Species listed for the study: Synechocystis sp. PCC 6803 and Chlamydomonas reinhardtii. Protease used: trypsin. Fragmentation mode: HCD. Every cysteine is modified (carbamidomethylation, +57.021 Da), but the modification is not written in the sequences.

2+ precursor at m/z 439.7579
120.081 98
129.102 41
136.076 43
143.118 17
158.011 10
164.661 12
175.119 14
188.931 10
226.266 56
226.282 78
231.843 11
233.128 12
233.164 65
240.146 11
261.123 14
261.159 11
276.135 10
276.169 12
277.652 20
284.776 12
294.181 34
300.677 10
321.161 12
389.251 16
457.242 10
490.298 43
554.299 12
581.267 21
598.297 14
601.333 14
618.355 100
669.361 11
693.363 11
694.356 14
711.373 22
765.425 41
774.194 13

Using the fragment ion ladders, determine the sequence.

Precursor m/z = 439.7579, charge = 2+, neutral mass = 877.501 Da.

y ions, from the C-terminus, starting at water plus a proton (19.018):
y1 175.119: +156.101 = R
y2 276.169: +101.050 = T
y3 389.251: +113.082 = L/I
y4 490.298: +101.047 = T
y5 618.355: +128.057 = Q
y6 765.425: +147.070 = F
Remaining mass between the last y ion and MH+: 113.08 = L/I

For the matched peptide, LFQTLTR, the calculated mass is 877.502 Da. The steps do not tell L from I, so the letters chosen there are not shown by the ladders.

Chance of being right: 99%
Peaks accounted for:
y1+: 175.12
y2+: 276.17
y3+: 389.25
y4+: 490.30
y5+: 618.36
y6+: 765.43
b2+: 261.16
y5-NH3+: 601.33
y5-H2O++: 300.68
a2+: 233.16
int FQ: 276.14
F immonium: 120.08